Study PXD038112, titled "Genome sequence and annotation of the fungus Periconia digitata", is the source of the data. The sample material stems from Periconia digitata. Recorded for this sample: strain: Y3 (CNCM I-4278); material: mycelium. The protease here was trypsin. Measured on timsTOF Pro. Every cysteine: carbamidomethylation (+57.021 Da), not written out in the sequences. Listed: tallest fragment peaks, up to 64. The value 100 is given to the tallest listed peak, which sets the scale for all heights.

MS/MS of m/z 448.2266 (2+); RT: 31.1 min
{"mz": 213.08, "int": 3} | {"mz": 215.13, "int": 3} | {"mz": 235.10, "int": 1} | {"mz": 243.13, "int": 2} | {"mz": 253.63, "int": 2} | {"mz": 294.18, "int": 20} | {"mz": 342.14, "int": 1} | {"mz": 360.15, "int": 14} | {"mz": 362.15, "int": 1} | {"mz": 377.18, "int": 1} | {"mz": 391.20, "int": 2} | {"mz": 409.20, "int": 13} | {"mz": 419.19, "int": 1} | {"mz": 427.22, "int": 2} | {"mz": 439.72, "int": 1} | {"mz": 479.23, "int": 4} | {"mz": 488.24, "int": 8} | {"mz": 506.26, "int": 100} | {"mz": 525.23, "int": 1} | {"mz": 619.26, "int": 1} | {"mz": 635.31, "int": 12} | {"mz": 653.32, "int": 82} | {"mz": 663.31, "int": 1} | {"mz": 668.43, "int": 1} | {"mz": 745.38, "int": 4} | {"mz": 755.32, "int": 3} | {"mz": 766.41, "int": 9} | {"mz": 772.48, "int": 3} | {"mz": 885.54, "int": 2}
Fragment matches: {"PD internal": 213.08, "a2": 215.13, "b2": 243.13, "y4^2+": 253.63, "y2": 294.18, "FPD internal": 360.15, "y3": 409.20, "y4-H2O": 488.24, "y4": 506.26, "y5-H2O": 635.31, "y5": 653.32, "y6": 766.41}
Interpretation: ELFPDFK [99%]
Mods: none
Theoretical neutral mass: 894.4487 Da
Precursor error: -11.2 ppm
Matched intensity: 89%
Cleavages seen: 5 of 6
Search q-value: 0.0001
Protein: Thioredoxin domain-containing protein (PDIGIT_LOCUS8999, A0A9W4UGS5)